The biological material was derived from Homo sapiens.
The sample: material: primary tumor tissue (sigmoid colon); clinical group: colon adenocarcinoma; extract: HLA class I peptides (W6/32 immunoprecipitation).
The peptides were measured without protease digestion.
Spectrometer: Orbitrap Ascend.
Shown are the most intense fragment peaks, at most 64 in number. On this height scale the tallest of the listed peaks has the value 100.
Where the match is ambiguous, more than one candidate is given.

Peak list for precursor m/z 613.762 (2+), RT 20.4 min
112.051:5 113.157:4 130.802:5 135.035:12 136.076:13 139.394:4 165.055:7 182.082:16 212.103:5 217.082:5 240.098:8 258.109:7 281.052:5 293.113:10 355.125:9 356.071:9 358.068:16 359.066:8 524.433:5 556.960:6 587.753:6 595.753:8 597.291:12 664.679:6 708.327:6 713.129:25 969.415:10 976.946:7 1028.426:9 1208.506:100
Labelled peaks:
- 182.082: y1
- 136.076: imm(Y)
- 597.291: y5
- 293.113: y2-H2O
- 969.415: y8
- 1028.426: b9-NH3
- 355.125: b3-NH3
- 240.098: b2-H2O
- 258.109: b2
- 708.327: y6-H2O
Leading candidate: QENEEKASEY
Confidence: 90%
Modifications: none | Theoretical neutral mass: 1225.5099 Da | Share of listed intensity explained: 29% | Bonds covered: 3 of 9 | Protein match: Ubiquitin carboxyl-terminal hydrolase 1 (USP1, O94782) | Protein positions: 43-52 | Residues whose order the peaks leave open: Q1-E2, N3-E5, K6-E9